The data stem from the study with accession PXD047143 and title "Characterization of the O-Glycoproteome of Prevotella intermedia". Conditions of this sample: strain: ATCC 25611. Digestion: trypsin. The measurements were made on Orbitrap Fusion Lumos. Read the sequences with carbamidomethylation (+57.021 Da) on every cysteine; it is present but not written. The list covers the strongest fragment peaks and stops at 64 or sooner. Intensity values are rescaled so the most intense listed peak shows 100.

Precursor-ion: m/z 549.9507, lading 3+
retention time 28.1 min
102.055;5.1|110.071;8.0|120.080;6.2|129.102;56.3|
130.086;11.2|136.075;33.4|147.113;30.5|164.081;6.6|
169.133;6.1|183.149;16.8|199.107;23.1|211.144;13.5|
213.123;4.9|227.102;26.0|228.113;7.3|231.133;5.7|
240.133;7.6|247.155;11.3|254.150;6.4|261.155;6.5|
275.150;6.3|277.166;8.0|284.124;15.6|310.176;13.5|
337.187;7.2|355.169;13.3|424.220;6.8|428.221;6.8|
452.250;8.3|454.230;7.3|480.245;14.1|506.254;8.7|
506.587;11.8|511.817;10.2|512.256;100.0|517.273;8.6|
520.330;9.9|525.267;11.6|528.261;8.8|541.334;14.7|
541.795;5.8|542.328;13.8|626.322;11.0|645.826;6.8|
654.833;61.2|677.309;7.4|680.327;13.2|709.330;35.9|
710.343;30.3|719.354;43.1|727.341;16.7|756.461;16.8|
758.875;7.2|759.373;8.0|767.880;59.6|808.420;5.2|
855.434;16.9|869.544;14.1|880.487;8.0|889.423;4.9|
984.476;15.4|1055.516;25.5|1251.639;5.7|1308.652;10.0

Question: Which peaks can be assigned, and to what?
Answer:
- 147.113: y1 +K
- 310.176: y2 +Y
- 424.220: y3 +N
- 525.267: y4 +T
- 727.341: y5 +W[+15.9949]
- 855.434: y6 +K
- 428.221: y6++
- 984.476: y7 +E
- 1055.516: y8 +A
- 528.261: y8++
- 1251.639: y10 +PV
- 626.322: y10++
- 1308.652: y11 +G
- 654.833: y11++
- 719.354: y12++ +E
- 767.880: y13++ +P
- 512.256: y13+++
- 211.144: b2 +IP
- 129.102: y1-H2O
- 130.086: y1-NH3
- 709.330: y5-H2O
- 355.169: y5-H2O++
- 645.826: y11-H2O++
- 710.343: y12-H2O++
- 758.875: y13-H2O++
- 759.373: y13-NH3++
- 452.250: b9-H2O++
- 183.149: a2
- 199.107: int. PE-CO
- 227.102: int. PE
- 254.150: int. GPV
- 284.124: int. PEG
- 480.245: int. PEGPV
- 102.055: imm(E)
- 136.075: imm(Y)

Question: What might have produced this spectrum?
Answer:
- IPEGPVAEKW[+15.9949]TNYK - 90%